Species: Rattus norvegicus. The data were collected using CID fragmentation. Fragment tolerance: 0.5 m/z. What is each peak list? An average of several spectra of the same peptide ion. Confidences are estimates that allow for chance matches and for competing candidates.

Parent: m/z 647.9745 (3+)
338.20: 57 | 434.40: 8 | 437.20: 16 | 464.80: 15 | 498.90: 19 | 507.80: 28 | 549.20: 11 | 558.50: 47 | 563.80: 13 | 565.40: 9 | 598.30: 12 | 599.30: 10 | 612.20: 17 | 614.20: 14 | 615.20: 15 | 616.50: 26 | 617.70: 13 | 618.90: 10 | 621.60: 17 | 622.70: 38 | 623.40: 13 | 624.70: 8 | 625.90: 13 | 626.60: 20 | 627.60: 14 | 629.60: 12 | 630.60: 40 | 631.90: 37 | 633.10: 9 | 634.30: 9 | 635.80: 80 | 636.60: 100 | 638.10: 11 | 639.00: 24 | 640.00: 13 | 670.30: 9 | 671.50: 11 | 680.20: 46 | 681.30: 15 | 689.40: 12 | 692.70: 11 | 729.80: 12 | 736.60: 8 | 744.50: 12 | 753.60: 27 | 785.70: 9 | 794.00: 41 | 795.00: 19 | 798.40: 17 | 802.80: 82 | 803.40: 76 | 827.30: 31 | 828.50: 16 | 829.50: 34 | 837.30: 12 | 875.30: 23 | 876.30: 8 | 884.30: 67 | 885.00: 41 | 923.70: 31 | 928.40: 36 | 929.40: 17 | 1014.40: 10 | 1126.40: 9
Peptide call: NHFTVAQSETFDQVYR [99%]
Modified residues: none; Calculated monoisotopic mass: 1940.9017 Da; Protein's organism: Rattus norvegicus; Residues whose order the peaks leave open: N1-A6, S8-E9
Fragment annotation:
  338.20 y2
  437.20 y3
  680.20 y5
  827.30 y6
  928.40 y7
  464.80 y7++
  636.60 y10++
  670.30 b6
  798.40 b7
  1014.40 b9
  507.80 b9++
  558.50 b10++
  631.90 b11++
  689.40 b12++
  802.80 b14++
  884.30 b15++
  434.40 b8-H2O++
  549.20 b10-H2O++
  622.70 b11-H2O++
  794.00 b14-H2O++
  875.30 b15-H2O++
  681.30 y5 isotope
  929.40 y7 isotope